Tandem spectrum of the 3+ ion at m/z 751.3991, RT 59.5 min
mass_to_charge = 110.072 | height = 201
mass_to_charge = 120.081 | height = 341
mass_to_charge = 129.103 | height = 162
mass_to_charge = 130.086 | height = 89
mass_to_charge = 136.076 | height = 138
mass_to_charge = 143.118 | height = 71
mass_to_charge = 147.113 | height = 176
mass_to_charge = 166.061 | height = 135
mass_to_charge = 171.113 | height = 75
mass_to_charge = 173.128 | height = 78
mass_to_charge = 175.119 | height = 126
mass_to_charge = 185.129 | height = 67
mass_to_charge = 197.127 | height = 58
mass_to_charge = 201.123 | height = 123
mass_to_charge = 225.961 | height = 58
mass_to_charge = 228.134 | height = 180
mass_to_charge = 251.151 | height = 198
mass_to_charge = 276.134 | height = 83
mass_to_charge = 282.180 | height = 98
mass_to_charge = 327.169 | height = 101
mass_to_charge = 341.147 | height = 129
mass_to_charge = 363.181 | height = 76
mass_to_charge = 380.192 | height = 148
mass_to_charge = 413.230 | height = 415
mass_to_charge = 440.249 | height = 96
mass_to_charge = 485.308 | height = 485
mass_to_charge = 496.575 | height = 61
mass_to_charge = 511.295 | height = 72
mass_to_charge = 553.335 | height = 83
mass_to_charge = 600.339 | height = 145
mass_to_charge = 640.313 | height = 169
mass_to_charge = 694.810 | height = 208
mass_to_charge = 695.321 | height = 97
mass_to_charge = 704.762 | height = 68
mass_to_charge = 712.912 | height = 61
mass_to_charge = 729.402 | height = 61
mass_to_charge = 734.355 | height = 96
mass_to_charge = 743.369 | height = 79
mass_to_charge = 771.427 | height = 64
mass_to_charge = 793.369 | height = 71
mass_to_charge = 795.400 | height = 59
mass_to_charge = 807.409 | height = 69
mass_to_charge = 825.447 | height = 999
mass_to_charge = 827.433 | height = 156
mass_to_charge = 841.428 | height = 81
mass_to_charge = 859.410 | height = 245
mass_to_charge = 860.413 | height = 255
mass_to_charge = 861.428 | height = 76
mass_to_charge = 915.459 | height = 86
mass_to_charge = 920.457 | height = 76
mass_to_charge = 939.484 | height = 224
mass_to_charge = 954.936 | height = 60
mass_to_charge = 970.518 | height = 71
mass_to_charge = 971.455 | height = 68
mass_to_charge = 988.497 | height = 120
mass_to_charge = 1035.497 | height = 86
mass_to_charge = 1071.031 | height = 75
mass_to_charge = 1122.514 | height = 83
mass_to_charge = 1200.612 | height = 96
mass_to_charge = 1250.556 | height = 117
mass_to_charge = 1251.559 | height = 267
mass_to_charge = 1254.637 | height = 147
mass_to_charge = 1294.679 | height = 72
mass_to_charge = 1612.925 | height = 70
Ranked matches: {"ISVTGLAEVQSDLNPQDPLQK": "very high"}
Mods: none | Chemical formula: C97H162N26O35 | Theoretical neutral mass: 2251.1696 Da | Precursor mass error: +2.6 ppm | Precursor neutral mass: 2251.175 Da
Labelled peaks:
129.103,y1-18
130.086,y1-17
147.113,y1
173.128,a2
201.123,b2
282.180,b3-18
341.147,internal PQD
413.230,y7(2+)
440.249,b5-18
485.308,y4
553.335,b6-18
600.339,y5
771.427,b8
825.447,y7
841.428,y15(2+)
939.484,y8
1200.612,b12
1254.637,y11

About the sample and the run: This one is from Scophthalmus maximus. Digestion: trypsin. Run on Q Exactive HF, fragmented with HCD.